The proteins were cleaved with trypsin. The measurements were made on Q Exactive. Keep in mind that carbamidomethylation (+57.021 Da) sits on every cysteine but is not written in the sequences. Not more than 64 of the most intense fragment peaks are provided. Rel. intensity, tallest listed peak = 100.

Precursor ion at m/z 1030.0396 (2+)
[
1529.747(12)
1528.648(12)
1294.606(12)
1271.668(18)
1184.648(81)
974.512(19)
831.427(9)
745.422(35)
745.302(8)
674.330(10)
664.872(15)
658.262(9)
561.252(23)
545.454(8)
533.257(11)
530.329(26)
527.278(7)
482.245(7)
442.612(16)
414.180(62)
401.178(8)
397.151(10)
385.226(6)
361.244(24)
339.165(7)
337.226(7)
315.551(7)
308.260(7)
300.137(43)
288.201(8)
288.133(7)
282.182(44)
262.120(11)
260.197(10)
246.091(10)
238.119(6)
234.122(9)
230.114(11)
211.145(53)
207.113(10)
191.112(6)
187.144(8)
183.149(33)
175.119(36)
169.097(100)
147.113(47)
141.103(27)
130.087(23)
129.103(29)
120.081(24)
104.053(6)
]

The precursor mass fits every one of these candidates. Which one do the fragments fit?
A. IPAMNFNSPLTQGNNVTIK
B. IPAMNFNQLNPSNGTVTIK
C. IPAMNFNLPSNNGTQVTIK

Option: A; peptide: IPAMNFNSPLTQGNNVTIK. Matched b and y ions per candidate: 9 for A, 6 for B and 7 for C.

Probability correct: 0.99
What each peak is:
ion	m/z
y1	147.113
y2	260.197
y3	361.244
y7	745.422
y9	974.512
y11	1184.648
b2	211.145
b3	282.182
b6	674.330
y1-H2O	129.103
y1-NH3	130.087
a2	183.149
int. PAM	300.137
int. TQGN	401.178
int. PAMN	414.180
int. PAMNF	561.252
M immonium	104.053
F immonium	120.081